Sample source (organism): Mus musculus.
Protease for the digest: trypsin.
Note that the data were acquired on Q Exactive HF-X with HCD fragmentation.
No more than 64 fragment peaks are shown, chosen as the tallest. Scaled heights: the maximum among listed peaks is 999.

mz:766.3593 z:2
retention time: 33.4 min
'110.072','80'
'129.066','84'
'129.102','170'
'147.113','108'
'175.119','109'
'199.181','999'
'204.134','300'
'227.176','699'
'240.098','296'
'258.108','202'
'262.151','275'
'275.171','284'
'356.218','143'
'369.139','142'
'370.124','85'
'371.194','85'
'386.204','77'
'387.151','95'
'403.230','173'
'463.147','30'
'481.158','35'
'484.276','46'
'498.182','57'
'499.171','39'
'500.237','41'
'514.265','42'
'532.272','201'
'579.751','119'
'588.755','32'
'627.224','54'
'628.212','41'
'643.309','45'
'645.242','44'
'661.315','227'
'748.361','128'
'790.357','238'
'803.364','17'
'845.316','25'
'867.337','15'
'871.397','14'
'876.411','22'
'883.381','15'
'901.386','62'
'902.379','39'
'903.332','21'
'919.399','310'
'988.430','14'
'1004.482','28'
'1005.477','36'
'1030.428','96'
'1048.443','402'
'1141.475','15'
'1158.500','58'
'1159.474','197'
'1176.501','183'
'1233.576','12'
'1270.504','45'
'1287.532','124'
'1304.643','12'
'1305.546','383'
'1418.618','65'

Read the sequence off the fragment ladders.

Taking the precursor at m/z 766.3593 with its charge of 2+, we get a neutral mass of 1530.704 Da.

y ladder, starting at 19.018 for water plus a proton, read from the C-terminus:
y1 147.113: +128.095 = K
y2 204.134: +57.021 = G
y3 275.171: +71.037 = A
y4 403.230: +128.059 = Q
y5 532.272: +129.042 = E
y6 661.315: +129.043 = E
y7 790.357: +129.042 = E
y8 919.399: +129.042 = E
y9 1048.443: +129.044 = E
y10 1176.501: +128.058 = Q
y11 1305.546: +129.045 = E
y12 1418.618: +113.072 = L/I
Between the last y ion and the whole peptide (MH+): 113.09 = L/I

b series, reading in from the N-terminus, initial value a proton (1.007):
b2 227.176: +226.169 = tentatively L/I + L/I
b3 356.218: +129.042 = E
b4 484.276: +128.058 = Q
b(n) 871.397: +387.121 = an unresolved gap

The peptide that matches is ILEQEEEEEQAGK, with a calculated mass of 1530.705 Da. Caveat: nothing in these steps tells L from I.

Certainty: 0.99
Assignments: 129.066 [internal AG], 129.102 [y1-18], 147.113 [y1], 199.181 [a2], 204.134 [y2], 227.176 [b2], 240.098 [internal EQ-18], 258.108 [internal EQ], 275.171 [y3], 356.218 [b3], 369.139 [internal EQE-18], 371.194 [internal LEQ], 386.204 [y4-17], 387.151 [internal EQE], 403.230 [y4], 484.276 [b4], 500.237 [internal LEQE], 514.265 [y5-18], 532.272 [y5], 579.751 [y10-18^2], 588.755 [y10^2], 643.309 [y6-18], 661.315 [y6], 790.357 [y7], 871.397 [b7], 901.386 [y8-18], 902.379 [y8-17], 919.399 [y8], 1030.428 [y9-18], 1048.443 [y9], 1158.500 [y10-18], 1159.474 [y10-17], 1176.501 [y10], 1287.532 [y11-18], 1305.546 [y11], 1418.618 [y12]